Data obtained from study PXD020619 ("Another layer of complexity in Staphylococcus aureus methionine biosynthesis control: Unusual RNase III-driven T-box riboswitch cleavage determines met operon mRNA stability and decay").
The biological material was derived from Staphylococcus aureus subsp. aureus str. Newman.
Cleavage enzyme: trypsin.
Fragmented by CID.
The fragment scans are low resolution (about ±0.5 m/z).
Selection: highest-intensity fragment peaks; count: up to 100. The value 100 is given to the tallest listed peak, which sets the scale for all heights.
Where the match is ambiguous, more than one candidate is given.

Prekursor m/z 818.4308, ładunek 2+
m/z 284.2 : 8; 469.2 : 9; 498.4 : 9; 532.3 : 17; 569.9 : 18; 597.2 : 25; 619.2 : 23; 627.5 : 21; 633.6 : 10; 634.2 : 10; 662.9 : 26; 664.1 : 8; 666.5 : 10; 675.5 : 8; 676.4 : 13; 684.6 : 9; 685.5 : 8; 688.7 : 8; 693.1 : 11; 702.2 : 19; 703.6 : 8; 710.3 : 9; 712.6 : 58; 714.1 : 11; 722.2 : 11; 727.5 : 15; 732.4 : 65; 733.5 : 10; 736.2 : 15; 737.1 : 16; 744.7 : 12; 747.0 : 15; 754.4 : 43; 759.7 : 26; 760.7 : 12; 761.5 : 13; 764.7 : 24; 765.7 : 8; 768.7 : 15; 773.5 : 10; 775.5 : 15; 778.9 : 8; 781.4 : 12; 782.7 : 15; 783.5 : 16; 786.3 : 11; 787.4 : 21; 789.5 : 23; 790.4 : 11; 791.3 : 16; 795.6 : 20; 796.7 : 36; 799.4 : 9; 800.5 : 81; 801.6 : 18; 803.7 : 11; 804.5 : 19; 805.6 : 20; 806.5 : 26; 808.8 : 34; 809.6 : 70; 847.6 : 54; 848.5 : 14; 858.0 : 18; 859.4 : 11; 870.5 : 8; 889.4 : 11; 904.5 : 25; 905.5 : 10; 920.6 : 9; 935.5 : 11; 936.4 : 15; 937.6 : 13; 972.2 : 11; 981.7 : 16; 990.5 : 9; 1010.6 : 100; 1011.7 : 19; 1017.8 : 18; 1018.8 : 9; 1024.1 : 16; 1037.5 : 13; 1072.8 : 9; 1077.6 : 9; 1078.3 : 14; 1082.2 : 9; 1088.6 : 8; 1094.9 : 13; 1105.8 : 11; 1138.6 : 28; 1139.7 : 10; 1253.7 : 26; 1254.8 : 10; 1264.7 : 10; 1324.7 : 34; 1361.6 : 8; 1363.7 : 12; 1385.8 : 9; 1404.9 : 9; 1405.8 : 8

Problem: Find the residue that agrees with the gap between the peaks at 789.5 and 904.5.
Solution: The gap amounts to 115.0; the matching residue is aspartate (D) at residue mass 115.0.

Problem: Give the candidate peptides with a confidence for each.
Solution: VLVADKYDLSYHGR, 0.99

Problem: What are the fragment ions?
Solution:
y8	1010.6
parent-18^2	809.6
y6	732.4
y12^2	712.6
y7	847.6
y11	1324.7
y9	1138.6
y10	1253.7
y11^2	662.9
b8	904.5
y5	619.2
b7	789.5
y10^2	627.5
y8+i	1011.7
y9^2	569.9
y4	532.3
y7+i	848.5
b7+i	790.4
y10+i	1254.8
b8+i	905.5
y9+i	1139.7
y6+i	733.5
b5	498.4
y12-18^2	703.6
a3	284.2